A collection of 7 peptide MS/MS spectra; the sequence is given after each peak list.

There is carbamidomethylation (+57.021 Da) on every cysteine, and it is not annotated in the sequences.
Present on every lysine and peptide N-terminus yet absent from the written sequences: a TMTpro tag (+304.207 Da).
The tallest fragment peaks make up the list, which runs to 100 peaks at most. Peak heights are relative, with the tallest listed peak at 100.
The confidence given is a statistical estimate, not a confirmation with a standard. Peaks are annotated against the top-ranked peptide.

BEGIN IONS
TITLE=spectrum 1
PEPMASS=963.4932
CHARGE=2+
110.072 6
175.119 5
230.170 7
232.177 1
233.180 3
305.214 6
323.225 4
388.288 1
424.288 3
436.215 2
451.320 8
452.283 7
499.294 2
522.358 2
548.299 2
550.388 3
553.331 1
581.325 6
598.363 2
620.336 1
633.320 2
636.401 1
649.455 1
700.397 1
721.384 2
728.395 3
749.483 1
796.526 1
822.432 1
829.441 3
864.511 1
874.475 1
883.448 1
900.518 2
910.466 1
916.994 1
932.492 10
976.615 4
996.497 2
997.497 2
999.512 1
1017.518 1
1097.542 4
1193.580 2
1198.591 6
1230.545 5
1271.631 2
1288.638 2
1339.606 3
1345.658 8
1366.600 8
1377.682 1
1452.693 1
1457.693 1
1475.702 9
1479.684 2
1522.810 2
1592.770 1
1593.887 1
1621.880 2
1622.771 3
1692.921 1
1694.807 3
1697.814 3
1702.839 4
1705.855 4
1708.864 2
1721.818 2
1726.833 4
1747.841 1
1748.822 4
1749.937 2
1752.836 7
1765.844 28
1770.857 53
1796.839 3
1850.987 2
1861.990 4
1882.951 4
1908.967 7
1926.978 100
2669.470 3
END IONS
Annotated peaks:
| m/z | ion |
|---|---|
| 175.119 | y1 |
| 305.214 | tag ion |
| 424.288 | a1 |
| 436.215 | y4 |
| 452.283 | b1 |
| 553.331 | a2 |
| 581.325 | b2 |
| 620.336 | y6 |
| 700.397 | a3 |
| 721.384 | y7 |
| 728.395 | b3 |
| 822.432 | y8 |
| 829.441 | b4 |
| 996.497 | y10 |
| 997.497 | y10 isotope |
| 999.512 | b6-18 |
| 1017.518 | b6 |
| 1097.542 | y11 |
| 1198.591 | y12 |
| 1288.638 | b9-18 |
| 1345.658 | y13 |
| 1377.682 | b10 |
Possible sequences:
1. FEFTTSSTTAISSSR | fairly high, 90%
Precursor error: +0.8 ppm | Measured neutral mass: 1924.972 Da

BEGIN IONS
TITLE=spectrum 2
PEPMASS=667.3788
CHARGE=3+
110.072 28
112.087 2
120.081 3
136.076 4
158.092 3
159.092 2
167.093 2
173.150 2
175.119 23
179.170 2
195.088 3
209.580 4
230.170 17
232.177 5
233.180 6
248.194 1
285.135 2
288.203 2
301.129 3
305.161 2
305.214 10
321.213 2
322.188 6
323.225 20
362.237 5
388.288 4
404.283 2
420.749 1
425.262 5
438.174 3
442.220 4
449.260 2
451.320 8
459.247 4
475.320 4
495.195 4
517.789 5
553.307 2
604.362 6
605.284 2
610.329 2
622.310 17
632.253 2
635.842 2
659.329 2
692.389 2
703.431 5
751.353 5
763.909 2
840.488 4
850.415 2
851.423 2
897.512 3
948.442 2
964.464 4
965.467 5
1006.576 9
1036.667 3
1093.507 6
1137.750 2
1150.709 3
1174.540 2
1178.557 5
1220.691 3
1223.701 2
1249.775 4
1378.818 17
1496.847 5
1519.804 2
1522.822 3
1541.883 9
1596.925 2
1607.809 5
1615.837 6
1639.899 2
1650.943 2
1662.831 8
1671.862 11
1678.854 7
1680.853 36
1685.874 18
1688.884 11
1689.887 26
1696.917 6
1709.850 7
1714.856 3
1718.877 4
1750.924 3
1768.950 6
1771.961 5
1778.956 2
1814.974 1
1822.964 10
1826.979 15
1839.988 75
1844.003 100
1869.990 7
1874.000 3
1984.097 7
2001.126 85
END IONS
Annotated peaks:
| m/z | ion |
|---|---|
| 110.072 | H immonium |
| 112.087 | R-17 immonium |
| 120.081 | F immonium |
| 136.076 | Y immonium |
| 158.092 | y1-17 |
| 175.119 | y1 |
| 305.161 | y2-17 |
| 305.214 | tag ion |
| 322.188 | y2 |
| 362.237 | b1 |
| 442.220 | y3-17 |
| 459.247 | y3 |
| 475.320 | b2 |
| 605.284 | y4-17 |
| 622.310 | y4 |
| 751.353 | y5 |
| 850.415 | y6 |
| 964.464 | y7 |
| 1036.667 | b4 |
| 1093.507 | y8 |
| 1150.709 | b5 |
| 1249.775 | b6 |
| 1378.818 | b7 |
| 1541.883 | b8 |
Possible sequences:
1. GLKENVEYHFR | high, 99%
Precursor error: +0.5 ppm | Measured neutral mass: 1999.115 Da

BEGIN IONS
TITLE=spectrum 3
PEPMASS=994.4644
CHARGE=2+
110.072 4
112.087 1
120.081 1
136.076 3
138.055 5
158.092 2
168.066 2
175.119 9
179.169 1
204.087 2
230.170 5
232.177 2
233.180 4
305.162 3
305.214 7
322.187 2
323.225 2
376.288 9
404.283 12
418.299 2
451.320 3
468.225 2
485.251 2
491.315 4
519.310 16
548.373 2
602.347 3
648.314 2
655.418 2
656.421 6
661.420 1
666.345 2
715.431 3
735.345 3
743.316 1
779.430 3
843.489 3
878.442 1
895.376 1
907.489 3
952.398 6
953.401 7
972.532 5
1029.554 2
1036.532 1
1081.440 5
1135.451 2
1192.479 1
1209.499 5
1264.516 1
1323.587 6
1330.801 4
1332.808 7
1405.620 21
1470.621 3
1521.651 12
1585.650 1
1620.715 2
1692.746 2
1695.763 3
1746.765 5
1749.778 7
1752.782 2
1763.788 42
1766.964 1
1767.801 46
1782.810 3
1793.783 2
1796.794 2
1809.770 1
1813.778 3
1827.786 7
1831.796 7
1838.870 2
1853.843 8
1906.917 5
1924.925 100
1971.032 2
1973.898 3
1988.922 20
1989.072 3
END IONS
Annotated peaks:
| m/z | ion |
|---|---|
| 112.087 | R-17 immonium |
| 120.081 | F immonium |
| 136.076 | Y immonium |
| 158.092 | y1-17 |
| 175.119 | y1 |
| 305.162 | y2-17 |
| 305.214 | tag ion |
| 322.187 | y2 |
| 376.288 | a1 |
| 404.283 | b1 |
| 468.225 | y3-17 |
| 485.251 | y3 |
| 491.315 | a2 |
| 519.310 | b2 |
| 602.347 | b3-64 |
| 648.314 | y4 |
| 666.345 | b3 |
| 715.431 | b4-64 |
| 735.345 | y5 |
| 779.430 | b4 |
| 843.489 | b5-64 |
| 895.376 | y6 |
| 907.489 | b5 |
| 952.398 | y7 |
| 972.532 | b6-64 |
| 1029.554 | b7-64 |
| 1036.532 | b6 |
| 1081.440 | y8 |
| 1192.479 | y9-17 |
| 1209.499 | y9 |
| 1323.587 | b9-17 |
| 1405.620 | y11-64 |
| 1796.794 | b12-17 |
Possible sequences:
1. VDM(+15.99)LQEGCSYYFR | high, 99%
Precursor error: +0.1 ppm | Measured neutral mass: 1986.914 Da

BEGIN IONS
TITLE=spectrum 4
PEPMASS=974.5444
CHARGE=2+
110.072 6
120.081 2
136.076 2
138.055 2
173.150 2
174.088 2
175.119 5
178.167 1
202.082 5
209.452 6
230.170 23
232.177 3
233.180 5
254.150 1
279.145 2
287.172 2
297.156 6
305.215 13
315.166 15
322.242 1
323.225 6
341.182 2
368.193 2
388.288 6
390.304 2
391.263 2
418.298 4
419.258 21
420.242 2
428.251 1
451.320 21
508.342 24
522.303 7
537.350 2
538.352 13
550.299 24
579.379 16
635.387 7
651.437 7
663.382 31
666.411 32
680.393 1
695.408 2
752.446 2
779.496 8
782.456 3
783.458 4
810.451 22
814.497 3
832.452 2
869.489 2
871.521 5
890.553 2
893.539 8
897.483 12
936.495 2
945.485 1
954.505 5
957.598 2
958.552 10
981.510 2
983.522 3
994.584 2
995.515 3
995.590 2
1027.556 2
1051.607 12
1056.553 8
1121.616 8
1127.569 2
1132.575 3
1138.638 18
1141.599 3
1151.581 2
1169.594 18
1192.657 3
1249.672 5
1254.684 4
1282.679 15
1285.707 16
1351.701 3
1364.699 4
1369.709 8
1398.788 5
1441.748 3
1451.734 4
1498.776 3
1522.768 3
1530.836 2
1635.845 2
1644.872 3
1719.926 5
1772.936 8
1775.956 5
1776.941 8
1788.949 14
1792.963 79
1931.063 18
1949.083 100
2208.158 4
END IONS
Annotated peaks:
| m/z | ion |
|---|---|
| 120.081 | F immonium |
| 297.156 | internal NIS-18 |
| 305.215 | tag ion |
| 315.166 | internal NIS |
| 391.263 | a1 |
| 419.258 | b1 |
| 451.320 | y1 |
| 508.342 | y2 |
| 522.303 | a2 |
| 550.299 | b2 |
| 579.379 | y3 |
| 635.387 | a3 |
| 663.382 | b3 |
| 666.411 | y4 |
| 779.496 | y5 |
| 782.456 | a4 |
| 810.451 | b4 |
| 869.489 | a5 |
| 893.539 | y6 |
| 897.483 | b5 |
| 936.495 | b6-18 |
| 954.505 | b6 |
| 994.584 | y7 |
| 995.590 | y7 isotope |
| 1051.607 | y8 |
| 1121.616 | y9-17 |
| 1138.638 | y9 |
| 1141.599 | a8 |
| 1151.581 | b8-18 |
| 1169.594 | b8 |
| 1254.684 | a9 |
| 1282.679 | b9 |
| 1285.707 | y10 |
| 1351.701 | b10-18 |
| 1369.709 | b10 |
| 1398.788 | y11 |
Possible sequences:
1. NMLFSGTNISAGK | high, 99%
Precursor error: -0.1 ppm | Measured neutral mass: 1947.074 Da

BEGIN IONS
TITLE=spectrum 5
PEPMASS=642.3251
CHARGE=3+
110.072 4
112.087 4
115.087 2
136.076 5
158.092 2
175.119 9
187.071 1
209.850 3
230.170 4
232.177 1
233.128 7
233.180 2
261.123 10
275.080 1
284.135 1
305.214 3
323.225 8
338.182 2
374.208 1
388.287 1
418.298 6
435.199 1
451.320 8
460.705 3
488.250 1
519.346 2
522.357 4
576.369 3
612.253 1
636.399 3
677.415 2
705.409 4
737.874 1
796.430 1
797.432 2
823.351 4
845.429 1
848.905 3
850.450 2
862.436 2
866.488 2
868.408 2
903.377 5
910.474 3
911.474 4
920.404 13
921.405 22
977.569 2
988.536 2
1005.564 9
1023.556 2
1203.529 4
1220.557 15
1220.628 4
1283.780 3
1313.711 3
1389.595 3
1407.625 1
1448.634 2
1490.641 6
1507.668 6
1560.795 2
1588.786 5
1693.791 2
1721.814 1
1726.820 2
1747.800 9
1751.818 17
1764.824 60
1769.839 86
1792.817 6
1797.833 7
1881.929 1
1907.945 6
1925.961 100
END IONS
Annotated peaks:
| m/z | ion |
|---|---|
| 112.087 | R-17 immonium |
| 136.076 | Y immonium |
| 158.092 | y1-17 |
| 175.119 | y1 |
| 305.214 | tag ion |
| 338.182 | y2 |
| 418.298 | b1 |
| 435.199 | y3-17 |
| 460.705 | y7^2 |
| 519.346 | b2 |
| 576.369 | b3 |
| 612.253 | y4 |
| 677.415 | a4 |
| 705.409 | b4 |
| 823.351 | y6 |
| 903.377 | y7-17 |
| 920.404 | y7 |
| 977.569 | a7 |
| 988.536 | b7-17 |
| 1005.564 | b7 |
| 1203.529 | y10-17 |
| 1220.557 | y10 |
| 1313.711 | b10 |
| 1389.595 | y12-17 |
| 1490.641 | y13-17 |
| 1507.668 | y13 |
Possible sequences:
1. LTGEGSRPPNCNYR | high, 99%
Precursor error: -0.6 ppm | Measured neutral mass: 1923.953 Da

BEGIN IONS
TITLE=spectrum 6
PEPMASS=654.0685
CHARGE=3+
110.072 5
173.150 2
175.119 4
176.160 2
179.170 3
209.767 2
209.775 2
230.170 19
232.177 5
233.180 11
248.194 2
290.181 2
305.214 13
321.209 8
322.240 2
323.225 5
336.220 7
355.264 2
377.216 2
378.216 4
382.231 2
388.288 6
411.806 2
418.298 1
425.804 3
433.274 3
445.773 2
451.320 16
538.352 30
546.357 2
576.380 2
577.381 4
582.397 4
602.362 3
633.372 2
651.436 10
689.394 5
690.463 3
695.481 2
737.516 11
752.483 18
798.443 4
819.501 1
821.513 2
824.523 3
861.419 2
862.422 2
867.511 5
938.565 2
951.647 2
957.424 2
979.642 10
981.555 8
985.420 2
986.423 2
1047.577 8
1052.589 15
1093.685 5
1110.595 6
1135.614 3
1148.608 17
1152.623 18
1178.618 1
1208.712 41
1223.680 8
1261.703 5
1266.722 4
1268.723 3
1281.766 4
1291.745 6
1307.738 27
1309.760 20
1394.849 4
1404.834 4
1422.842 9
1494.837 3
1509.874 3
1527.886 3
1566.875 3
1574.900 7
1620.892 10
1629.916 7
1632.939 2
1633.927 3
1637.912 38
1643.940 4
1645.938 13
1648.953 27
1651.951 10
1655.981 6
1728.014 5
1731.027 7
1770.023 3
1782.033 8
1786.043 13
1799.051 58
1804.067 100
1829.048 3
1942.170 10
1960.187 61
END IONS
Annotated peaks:
| m/z | ion |
|---|---|
| 305.214 | tag ion |
| 425.804 | b2^2 |
| 451.320 | y1 |
| 538.352 | y2 |
| 651.436 | y3 |
| 737.516 | b1 |
| 752.483 | y4 |
| 867.511 | y5 |
| 951.647 | a3 |
| 979.642 | b3 |
| 981.555 | y6 |
| 1093.685 | b4 |
| 1110.595 | y7 |
| 1208.712 | b5 |
| 1223.680 | y8 |
| 1281.766 | a6 |
| 1291.745 | b6-18 |
| 1309.760 | b6 |
| 1394.849 | a7 |
| 1404.834 | b7-18 |
| 1422.842 | b7 |
| 1509.874 | b8 |
| 1960.187 | parent |
Possible sequences:
1. KLENDTISK | high, 99%
Precursor error: +0.7 ppm | Measured neutral mass: 1959.184 Da

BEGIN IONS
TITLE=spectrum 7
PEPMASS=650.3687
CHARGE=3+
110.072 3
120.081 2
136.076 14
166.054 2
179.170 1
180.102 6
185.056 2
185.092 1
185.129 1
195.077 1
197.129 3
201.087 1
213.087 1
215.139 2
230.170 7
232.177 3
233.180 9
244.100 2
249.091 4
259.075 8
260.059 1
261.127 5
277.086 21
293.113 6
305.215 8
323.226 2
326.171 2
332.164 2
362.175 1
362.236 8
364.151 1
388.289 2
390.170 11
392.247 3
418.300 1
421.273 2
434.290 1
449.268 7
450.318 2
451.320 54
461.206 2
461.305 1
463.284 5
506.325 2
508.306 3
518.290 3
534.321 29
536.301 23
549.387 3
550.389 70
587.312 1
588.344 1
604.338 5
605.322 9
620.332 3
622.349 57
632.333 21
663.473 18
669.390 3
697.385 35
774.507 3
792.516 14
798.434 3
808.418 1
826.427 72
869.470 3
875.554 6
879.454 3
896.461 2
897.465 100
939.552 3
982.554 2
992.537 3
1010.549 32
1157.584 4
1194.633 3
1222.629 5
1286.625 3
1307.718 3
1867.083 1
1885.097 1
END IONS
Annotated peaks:
| m/z | ion |
|---|---|
| 136.076 | Y immonium |
| 185.129 | internal AL |
| 201.087 | internal EA |
| 249.091 | internal M(+15.99)E-28 |
| 259.075 | internal M(+15.99)E-18 |
| 261.127 | internal LM(+15.99) |
| 277.086 | internal M(+15.99)E |
| 293.113 | internal YE |
| 305.215 | tag ion |
| 332.164 | internal ALM(+15.99) |
| 364.151 | internal AYE |
| 390.170 | internal LM(+15.99)E |
| 392.247 | b1 |
| 434.290 | y1-17 |
| 451.320 | y1 |
| 461.206 | internal EALM(+15.99) |
| 463.284 | b2 |
| 506.325 | a3 |
| 534.321 | b3 |
| 550.389 | y2 |
| 663.473 | y3 |
| 669.390 | a4 |
| 697.385 | b4 |
| 774.507 | y4-18 |
| 792.516 | y4 |
| 798.434 | a5 |
| 808.418 | b5-18 |
| 826.427 | b5 |
| 869.470 | a6 |
| 875.554 | y5-64 |
| 879.454 | b6-18 |
| 897.465 | b6 |
| 939.552 | y5 |
| 982.554 | a7 |
| 992.537 | b7-18 |
| 1010.549 | b7 |
| 1157.584 | b8 |
| 1222.629 | b9-64 |
| 1286.625 | b9 |
Possible sequences:
1. SAAYEALM(+15.99)EIVK | high, 99%
Precursor error: +0.3 ppm | Measured neutral mass: 1948.084 Da

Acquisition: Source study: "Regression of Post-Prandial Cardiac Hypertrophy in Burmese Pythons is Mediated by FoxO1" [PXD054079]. The sample derives from Python bivittatus. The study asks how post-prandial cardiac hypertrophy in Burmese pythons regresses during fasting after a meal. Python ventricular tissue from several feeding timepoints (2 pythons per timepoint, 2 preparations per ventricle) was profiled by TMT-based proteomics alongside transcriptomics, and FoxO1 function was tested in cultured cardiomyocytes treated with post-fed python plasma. Protein cleavage by trypsin. The mass spectrometer used for acquisition was Q Exactive HF-X. Peaks come from MaxQuant's processed lists, in which most multiply charged fragments are given as 1+.